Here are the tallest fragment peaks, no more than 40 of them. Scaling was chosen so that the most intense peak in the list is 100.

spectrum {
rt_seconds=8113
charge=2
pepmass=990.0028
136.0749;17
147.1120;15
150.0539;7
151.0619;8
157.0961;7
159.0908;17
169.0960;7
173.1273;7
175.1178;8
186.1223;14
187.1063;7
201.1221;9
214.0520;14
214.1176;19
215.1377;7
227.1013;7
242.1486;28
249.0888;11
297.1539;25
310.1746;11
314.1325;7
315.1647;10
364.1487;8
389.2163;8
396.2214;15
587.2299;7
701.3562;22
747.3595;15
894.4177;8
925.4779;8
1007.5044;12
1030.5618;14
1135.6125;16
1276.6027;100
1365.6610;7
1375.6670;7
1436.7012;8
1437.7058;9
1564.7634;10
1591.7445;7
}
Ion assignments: 147.1120 y1+ +K, 925.4779 y8+, 1135.6125 y10+ +PI, 1365.6610 y12+ +DD, 1436.7012 y13+ +A, 1564.7634 y14+ +Q, 214.1176 b2+ +NV, 315.1647 b3+ +T, 201.1221 y2-NH3+, 297.1539 b3-H2O+, 396.2214 b4-H2O+, 186.1223 a2+, 1437.7058 y13+ 13C
Peptide matches:
#1 NVTVQADDPISFMQLTAK isolated at M+1 - strong
Modifications: none
Molecular formula: C86H140N22O29S
Share of listed intensity explained: 30%
Cleavages seen: 8 of 17
Observed mass: 1977.991 Da (M+1 peak)

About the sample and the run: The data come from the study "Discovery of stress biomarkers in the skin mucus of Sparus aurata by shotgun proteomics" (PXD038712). Origin (species): Sparus aurata. Recorded for this sample: material: skin mucus; treatment: hypoxia. Proteins were cut into peptides with trypsin. Which instrument? Q Exactive.